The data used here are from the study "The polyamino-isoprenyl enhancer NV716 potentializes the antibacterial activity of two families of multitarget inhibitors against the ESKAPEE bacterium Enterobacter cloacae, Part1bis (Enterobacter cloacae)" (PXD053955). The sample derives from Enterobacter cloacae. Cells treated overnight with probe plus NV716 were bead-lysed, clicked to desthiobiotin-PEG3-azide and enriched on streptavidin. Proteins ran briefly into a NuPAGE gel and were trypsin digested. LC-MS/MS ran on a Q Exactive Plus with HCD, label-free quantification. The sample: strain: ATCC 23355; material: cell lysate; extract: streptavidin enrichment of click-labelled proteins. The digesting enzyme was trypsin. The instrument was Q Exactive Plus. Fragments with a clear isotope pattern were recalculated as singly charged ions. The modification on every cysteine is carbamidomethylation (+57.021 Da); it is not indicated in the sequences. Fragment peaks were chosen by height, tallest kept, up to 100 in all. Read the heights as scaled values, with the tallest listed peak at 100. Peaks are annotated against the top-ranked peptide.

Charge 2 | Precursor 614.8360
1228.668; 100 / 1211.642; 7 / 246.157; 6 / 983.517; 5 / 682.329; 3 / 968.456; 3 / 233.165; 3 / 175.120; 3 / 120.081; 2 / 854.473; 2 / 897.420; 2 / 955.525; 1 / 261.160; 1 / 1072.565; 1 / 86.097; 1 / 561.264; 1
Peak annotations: 1228.67 is precursor | 246.16 is y2 | 983.52 is b9 | 175.12 is y1 | 854.47 is b8 | 955.53 is a9 | 1072.57 is y10 | 86.10 is Imm-L/I | 561.26 is y5
Call: RVVLAEGEEAR, probability 90%
Modifications: none
Calculated mass: 1227.6571 Da
Mass error: +0.2 ppm
Explained intensity: 85%
Order taken from the database: V2-E6, G7-E8